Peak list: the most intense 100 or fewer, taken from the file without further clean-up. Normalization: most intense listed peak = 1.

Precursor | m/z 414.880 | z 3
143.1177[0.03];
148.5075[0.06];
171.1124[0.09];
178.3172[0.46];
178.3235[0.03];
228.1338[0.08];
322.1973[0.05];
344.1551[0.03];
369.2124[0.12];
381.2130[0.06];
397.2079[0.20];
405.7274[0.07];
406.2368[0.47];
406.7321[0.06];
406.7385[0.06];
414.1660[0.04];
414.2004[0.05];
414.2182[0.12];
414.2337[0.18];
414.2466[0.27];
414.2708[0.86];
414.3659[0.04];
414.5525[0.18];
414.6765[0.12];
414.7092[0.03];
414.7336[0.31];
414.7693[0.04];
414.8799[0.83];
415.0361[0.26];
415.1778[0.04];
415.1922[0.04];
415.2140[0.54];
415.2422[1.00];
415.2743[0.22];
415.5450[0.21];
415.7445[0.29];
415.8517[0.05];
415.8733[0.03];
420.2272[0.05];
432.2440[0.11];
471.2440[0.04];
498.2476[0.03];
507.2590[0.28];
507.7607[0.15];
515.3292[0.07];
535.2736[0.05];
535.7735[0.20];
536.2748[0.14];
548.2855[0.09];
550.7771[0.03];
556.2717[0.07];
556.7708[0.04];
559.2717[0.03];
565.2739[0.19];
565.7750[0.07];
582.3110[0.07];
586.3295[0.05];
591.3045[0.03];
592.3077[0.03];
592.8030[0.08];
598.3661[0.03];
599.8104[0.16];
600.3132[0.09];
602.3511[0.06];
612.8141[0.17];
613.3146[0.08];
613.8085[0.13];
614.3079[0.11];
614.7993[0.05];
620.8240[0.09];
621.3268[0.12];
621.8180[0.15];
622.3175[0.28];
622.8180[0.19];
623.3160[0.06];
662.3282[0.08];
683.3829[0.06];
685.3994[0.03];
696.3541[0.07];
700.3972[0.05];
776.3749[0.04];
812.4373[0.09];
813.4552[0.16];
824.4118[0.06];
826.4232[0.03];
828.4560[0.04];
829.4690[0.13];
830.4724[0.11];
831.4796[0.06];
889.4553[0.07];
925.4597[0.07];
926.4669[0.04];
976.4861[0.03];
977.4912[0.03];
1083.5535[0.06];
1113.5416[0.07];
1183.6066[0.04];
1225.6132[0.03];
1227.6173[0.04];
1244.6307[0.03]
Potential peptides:
- IGMTAGNNLSHK (confidence 99%)
Formula: C51H87N17O17S | Calculated mass: 1241.6187 Da | Intensity explained: 18% | Bonds covered: 10 of 11 | Precursor neutral mass: 1241.618 Da
Ions assigned: p^3 at 414.8799 | y11^2 at 565.2739 | p^2 at 621.8180 | b2 at 171.1124 | c6 at 548.2855 | c7 at 662.3282 | z5 at 582.3110 | y11^2 isotope at 565.7750 | c9 at 889.4553 | c11 at 1113.5416 | y11-H2O^2 at 556.2717 | z6 at 696.3541 | z9 at 925.4597 | z8 at 824.4118 | c4 at 420.2272 | y9^2 at 471.2440 | z9+H at 926.4669 | y11-H2O^2 isotope at 556.7708 | c8 at 776.3749 | a2 at 143.1177 | c10 at 976.4861 | internal-TAGN at 344.1551 | c10 isotope at 977.4912

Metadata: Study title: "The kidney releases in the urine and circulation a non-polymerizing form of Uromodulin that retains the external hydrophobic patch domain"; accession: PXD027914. Sample details: organism: Homo sapiens; method: Orbitrap Fusion Lumos, trypsin digest, EThcD. The proteins underwent trypsin digestion. Fragmentation was carried out by EThcD.